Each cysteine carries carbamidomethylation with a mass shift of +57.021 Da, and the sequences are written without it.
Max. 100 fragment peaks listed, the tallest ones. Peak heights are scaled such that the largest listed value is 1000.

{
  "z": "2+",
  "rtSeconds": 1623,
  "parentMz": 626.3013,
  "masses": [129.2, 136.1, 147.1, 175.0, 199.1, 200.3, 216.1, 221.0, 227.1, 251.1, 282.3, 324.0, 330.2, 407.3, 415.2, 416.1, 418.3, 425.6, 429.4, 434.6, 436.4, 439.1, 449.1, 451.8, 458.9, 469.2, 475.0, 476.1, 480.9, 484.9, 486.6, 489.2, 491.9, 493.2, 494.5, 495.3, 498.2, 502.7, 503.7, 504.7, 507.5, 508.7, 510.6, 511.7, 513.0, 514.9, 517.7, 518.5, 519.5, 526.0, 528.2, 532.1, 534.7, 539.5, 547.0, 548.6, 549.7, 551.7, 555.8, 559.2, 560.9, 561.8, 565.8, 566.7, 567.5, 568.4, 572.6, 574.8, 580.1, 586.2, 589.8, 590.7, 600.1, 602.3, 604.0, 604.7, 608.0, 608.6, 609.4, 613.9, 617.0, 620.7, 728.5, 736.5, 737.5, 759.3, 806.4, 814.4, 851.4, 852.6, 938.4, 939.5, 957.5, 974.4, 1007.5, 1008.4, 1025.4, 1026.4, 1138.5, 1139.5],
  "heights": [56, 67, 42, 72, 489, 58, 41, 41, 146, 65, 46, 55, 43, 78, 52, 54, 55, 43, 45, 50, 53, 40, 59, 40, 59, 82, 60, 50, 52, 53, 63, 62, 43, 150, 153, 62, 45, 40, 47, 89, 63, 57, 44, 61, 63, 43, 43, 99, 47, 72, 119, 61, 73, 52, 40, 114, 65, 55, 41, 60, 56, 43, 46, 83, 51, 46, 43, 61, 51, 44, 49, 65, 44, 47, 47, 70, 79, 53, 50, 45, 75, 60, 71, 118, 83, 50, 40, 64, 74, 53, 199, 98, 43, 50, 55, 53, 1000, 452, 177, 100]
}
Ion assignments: y4 = 493.2; y6 +NE = 736.5; y7 +D = 851.4; y8 +S = 938.4; y9 +S = 1025.4; y10 +L = 1138.5; b2 +IL = 227.1; b7 = 759.3; b5-H2O = 498.2; a2 = 199.1; a6 = 602.3; y8 iso1 = 939.5; y9 iso1 = 1026.4; y10 iso1 = 1139.5
Match: ILSSDNEGNFR 99%
Modifications: none
Precursor mass error: -0.9 ppm
Share of listed intensity explained: 39%
Backbone bonds with an ion: 6 of 10
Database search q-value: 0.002
Precursor neutral mass: 1250.588 Da
Order taken from the database: N6-E7, G8-R11

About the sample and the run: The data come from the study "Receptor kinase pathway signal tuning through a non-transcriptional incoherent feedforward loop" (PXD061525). The material is from Arabidopsis thaliana. Sample details: treatment: CLE45 peptide; material: cotyledons (VISUAL assay); dose: 100 nM; time: 30 min treatment; extract: anti-GFP immunoprecipitate, MAKR5 gel band 60-100 kDa. Proteolysis: trypsin. The peptides were measured on Orbitrap Fusion. Fragment tolerance: 0.5 m/z.